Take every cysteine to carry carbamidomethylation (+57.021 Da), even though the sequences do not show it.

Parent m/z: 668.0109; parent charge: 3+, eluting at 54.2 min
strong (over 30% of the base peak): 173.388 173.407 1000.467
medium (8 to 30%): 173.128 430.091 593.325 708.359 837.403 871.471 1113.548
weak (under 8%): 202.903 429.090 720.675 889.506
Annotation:
173.13	a2
593.33	y5
708.36	y6
837.40	y7
871.47	b8-H2O
1000.47	y8
1113.55	y9
Proposed peptide: TVQQFLTAIYEN[Deamidated]GFIEK
Certainty: 85%
PTMs: deamidation on N12 | Molecular formula: C93H140N20O29 | Calculated mass: 2001.0095 Da | Bonds covered: 5 of 16 | Protein match: Methionine--tRNA ligase (metG, A0A0D8FYT4) | Position in protein: 102-118 | Protein's organism: Ferrimicrobium acidiphilum

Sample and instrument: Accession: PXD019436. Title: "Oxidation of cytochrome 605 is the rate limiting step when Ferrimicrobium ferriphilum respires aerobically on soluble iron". Sample source (organism): Ferrimicrobium acidiphilum DSM 19497. Cleavage enzyme: trypsin. How were the spectra acquired? On Orbitrap Fusion, using HCD.